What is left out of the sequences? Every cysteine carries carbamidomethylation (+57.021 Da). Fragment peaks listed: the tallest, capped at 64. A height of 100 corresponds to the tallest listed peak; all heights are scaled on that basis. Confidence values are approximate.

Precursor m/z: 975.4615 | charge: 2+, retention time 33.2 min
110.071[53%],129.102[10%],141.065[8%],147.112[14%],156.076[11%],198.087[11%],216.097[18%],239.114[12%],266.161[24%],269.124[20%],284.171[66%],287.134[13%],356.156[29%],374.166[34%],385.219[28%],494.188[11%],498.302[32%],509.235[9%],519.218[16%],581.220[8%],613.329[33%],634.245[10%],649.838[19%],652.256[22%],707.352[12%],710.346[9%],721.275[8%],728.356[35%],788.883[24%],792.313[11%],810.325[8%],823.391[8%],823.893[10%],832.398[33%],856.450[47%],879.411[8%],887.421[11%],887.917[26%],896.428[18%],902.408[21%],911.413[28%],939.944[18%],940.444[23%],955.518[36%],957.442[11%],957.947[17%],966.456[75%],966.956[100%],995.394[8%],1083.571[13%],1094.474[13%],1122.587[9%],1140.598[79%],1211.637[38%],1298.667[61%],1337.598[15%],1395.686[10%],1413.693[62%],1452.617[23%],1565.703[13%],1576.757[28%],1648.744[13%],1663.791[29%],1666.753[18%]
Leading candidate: ASQSYDSAGQVKDDLTHK
How sure: 99%
Modifications: none | Elemental formula: C81H128N24O32 | Error: -2.2 ppm | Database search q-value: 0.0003 | Neutral mass: 1948.908 Da | Residues whose order the peaks leave open: none
Marked peaks: Imm-H = 110.071, y1-H2O = 129.102, b2-H2O = 141.065, y1 = 147.112, internal SQ-H2O = 198.087, internal SQ = 216.097, internal TH = 239.114, y2-H2O = 266.161, b3-H2O = 269.124, y2 = 284.171, b3 = 287.134, b4-H2O = 356.156, b4 = 374.166, y3 = 385.219, internal QSYD = 494.188, y4 = 498.302, b5-H2O = 519.218, y5 = 613.329, b6-H2O = 634.245, y12++ = 649.838, b6 = 652.256, y13++ = 707.352, y6-H2O = 710.346, b7-H2O = 721.275, y6 = 728.356, y14++ = 788.883, b8-H2O = 792.313, b8 = 810.325, y15-H2O++ = 823.391, y15-NH3++ = 823.893, y15++ = 832.398, y7 = 856.450, y16-H2O++ = 887.421, y16-NH3++ = 887.917, y16++ = 896.428, b17++ = 902.408, y17++ = 939.944, y17++ isotope = 940.444, y8 = 955.518, precursor-H2O++ = 966.456, precursor-NH3++ = 966.956, y9 = 1083.571, b11 = 1094.474, y10-H2O = 1122.587, y10 = 1140.598, y11 = 1211.637, y12 = 1298.667, b13 = 1337.598, y13-H2O = 1395.686, y13 = 1413.693, b14 = 1452.617, b15 = 1565.703, y14 = 1576.757, b16-H2O = 1648.744, y15 = 1663.791, b16 = 1666.753

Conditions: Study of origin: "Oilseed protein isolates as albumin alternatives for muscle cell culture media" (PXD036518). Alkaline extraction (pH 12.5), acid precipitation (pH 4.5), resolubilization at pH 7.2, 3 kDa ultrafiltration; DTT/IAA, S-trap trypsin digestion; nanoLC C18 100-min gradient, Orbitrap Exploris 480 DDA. Sample details: organism: Brassica napus; material: rapeseed protein isolate; extract: alkaline extraction, acid precipitation, soluble at pH 7.2, ultrafiltration 3 kDa. Proteins were cut into peptides with trypsin. Fragmentation was carried out by HCD, with Orbitrap Exploris 480 as the instrument.